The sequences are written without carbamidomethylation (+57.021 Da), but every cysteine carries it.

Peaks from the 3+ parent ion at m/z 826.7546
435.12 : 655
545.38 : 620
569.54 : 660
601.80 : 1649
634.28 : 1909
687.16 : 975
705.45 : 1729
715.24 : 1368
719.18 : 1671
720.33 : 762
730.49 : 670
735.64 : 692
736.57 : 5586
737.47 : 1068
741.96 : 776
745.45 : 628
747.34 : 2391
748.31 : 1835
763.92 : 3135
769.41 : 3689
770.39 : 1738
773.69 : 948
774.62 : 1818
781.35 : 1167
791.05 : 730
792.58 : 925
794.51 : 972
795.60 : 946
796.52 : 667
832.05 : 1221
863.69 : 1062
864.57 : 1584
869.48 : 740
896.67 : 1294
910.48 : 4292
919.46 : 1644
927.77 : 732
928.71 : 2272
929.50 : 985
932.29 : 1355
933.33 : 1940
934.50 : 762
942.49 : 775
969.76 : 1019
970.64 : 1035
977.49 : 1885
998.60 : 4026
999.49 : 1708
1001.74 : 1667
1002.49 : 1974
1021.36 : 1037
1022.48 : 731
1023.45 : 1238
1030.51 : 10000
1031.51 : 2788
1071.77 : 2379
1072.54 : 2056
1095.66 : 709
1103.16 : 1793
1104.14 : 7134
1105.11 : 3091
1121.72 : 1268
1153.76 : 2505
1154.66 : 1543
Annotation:
545.38: y4
933.33: y8
601.80: y11 2+
705.45: y13 2+
928.71: y17 2+
1002.49: y18 2+
1030.51: y19 2+
1104.14: y20 2+
736.57: y20 3+
1153.76: y21 2+
773.69: b15 2+
769.41: y21 3+ or y14 2+
934.50: y8 M+1
Best hit: TAVFGFETSEAK(+8)GPDGM(ox)ALPR(+10)PR(+10)
Estimated confidence: secure, 99%
PTMs: a heavy SILAC label on K12, oxidation on M17, a heavy SILAC label on R21 and a heavy SILAC label on R23
Chemical formula: C89[13C]18H168N20[15N]10O34S
Explained intensity: 36%
Bonds covered: 9 of 22
Precursor neutral mass: 2477.242 Da
Order taken from the database: T1-A2, E7-E10, A11-K12, G13-D15, G16-L19, P20-R23

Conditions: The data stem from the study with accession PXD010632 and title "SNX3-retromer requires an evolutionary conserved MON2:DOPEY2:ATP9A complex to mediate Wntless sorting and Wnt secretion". The biological material was derived from Homo sapiens. Recorded for this sample: strain: RPE-1; material: cell lysate; extract: GFP nanotrap immunoprecipitation; silac channels: GFP (light), GFP-SNX3 (medium), GFP-SNX12 (heavy). Digestion protease: trypsin. How were the spectra acquired? On LTQ Orbitrap Velos, using CID. The fragment scans are low resolution (about ±0.5 m/z).